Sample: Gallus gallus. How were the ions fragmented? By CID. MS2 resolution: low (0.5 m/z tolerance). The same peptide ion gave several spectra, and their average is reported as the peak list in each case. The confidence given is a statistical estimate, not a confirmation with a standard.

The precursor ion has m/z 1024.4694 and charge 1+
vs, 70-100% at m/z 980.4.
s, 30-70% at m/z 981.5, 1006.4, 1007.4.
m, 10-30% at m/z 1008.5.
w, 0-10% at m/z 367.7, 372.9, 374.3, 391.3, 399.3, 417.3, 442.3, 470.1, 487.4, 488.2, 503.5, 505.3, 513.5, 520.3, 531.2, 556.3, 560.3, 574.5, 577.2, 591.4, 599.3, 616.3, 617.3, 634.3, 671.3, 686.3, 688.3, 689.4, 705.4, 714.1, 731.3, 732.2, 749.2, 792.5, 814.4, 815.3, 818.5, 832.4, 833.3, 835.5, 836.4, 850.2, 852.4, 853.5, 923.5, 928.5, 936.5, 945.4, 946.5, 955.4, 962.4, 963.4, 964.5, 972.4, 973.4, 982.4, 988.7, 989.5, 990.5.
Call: TAFNAEDTR 99%
PTMs: none; Molecular formula: C42H65N13O17; Theoretical neutral mass: 1023.4621 Da; Matched intensity: 25%; From protein: Ovalbumin-related protein X (SERPINB14C, P01013); Taxon: Gallus gallus; Order not fixed by the main ion series: T1-A2, F3-R9
Assigned peaks:
852.4 y7
853.5 y7 M+1
1006.4 prec-H2O
1007.4 prec-NH3